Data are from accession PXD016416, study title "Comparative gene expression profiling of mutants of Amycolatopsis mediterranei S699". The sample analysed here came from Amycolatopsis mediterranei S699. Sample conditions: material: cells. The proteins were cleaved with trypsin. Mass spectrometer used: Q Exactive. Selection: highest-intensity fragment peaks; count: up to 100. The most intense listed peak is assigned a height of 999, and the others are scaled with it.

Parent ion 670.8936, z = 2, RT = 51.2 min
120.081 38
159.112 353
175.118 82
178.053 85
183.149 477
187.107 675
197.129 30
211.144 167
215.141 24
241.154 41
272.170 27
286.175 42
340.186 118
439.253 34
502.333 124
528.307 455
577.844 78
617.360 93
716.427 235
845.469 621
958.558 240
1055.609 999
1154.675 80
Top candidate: SVVPIEVDTLLR
P(correct): 99%
Alternatives: none found
PTMs: none
Elemental formula: C60H105N15O19
Calculated mass: 1339.7711 Da
Error: +1.1 ppm
Matched intensity: 96%
Cleavages seen: 8 of 11
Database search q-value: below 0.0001
Organism: Amycolatopsis mediterranei
Residues whose order the peaks leave open: S1-V2, T9-L11
Assigned peaks:
159.112	a2
175.118	y1
183.149	int. PI-CO
187.107	b2
197.129	int. VP
211.144	int. PI
286.175	b3
340.186	int. PIE
439.253	int. VPIE
502.333	y4
528.307	y9++
577.844	y10++
617.360	y5
716.427	y6
845.469	y7
958.558	y8
1055.609	y9
1154.675	y10